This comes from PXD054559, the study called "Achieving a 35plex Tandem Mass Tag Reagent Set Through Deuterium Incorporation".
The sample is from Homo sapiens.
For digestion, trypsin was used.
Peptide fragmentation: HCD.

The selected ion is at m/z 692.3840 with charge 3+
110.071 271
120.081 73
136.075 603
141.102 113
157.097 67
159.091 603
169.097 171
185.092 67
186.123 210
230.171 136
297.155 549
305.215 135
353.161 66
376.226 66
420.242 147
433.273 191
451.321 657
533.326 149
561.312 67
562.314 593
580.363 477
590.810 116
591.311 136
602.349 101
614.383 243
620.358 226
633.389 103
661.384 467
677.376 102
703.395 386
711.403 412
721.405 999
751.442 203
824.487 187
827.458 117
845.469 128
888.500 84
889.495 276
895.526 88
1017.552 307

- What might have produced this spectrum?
    (+304.21)-DLSTPAQYALMEK(+304.21) 99%

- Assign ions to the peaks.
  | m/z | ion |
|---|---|
| 136.075 | imm. Y |
| 141.102 | internal-PA-CO |
| 169.097 | internal-PA |
| 297.155 | internal-PAQ |
| 305.215 | whole tag |
| 420.242 | b1 |
| 451.321 | y1 |
| 533.326 | b2 |
| 580.363 | y2 |
| 602.349 | b3-H2O |
| 620.358 | b3 |
| 703.395 | b4-H2O |
| 711.403 | y3 |
| 721.405 | b4 |
| 824.487 | y4 |
| 889.495 | b6 |
| 895.526 | y5 |
| 1017.552 | b7 |

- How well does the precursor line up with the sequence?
  Expected m/z 692.3828; deviation +1.7 ppm.

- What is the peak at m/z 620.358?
  The signal at m/z 620.358 is annotated b3: the first 3 residues (DLS), charge 1+.